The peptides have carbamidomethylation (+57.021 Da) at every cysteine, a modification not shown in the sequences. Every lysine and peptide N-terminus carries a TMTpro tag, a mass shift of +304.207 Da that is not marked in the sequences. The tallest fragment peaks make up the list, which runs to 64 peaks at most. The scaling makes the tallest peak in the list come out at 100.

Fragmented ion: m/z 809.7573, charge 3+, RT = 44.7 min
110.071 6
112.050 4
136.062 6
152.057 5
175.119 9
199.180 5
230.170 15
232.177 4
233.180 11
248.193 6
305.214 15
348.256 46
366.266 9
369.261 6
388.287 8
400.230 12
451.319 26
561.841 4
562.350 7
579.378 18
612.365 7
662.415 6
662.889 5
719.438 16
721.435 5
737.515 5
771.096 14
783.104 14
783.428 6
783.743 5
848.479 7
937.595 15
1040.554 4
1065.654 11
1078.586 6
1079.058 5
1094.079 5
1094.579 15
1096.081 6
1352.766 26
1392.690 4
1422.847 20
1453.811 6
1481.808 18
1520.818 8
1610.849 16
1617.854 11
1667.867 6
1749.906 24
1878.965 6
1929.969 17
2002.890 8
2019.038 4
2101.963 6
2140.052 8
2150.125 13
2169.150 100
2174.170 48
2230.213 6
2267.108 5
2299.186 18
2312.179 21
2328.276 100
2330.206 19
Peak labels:
y(1) 451.319
y(2) 579.378
b(1) 737.515
b(1)^2 369.261
b(3) 937.595
b(5) 1065.654
b(6)^2 561.841
b(7)^2 612.365
b(8) 1352.766
b(9) 1481.808
b(10) 1610.849
b(11) 1667.867
y(2)-NH3 562.350
y(3)-H3PO4 662.415
y(4)-H3PO4 719.438
y(5)-H3PO4 848.479
y(11)-H3PO4 1392.690
b(13)-H3PO4 1878.965
a(9) 1453.811
whole tag 305.214
Leading candidate: KAEGAGTEEEGT[Phospho]QK
Confidence in the match: very strong, 99%
Modifications: phosphorylation on T12
Calculated monoisotopic mass: 2426.2512 Da
Mass error: -0.5 ppm
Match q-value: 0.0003
Source protein: Brain acid soluble protein 1 (Basp1, Q05175)
Taxon: Rattus norvegicus
Neutral mass: 2426.250 Da

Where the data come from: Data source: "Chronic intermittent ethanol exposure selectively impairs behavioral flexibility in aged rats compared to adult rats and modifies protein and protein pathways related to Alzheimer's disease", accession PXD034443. The material is from Rattus norvegicus. Sample details: material: hippocampus; time: aged (70 weeks old at start); extract: phosphopeptide enrichment; tmt mix: ethanol gavage and water gavage rats; fraction: 5. The proteins were cleaved with trypsin. The instrument was Q Exactive HF.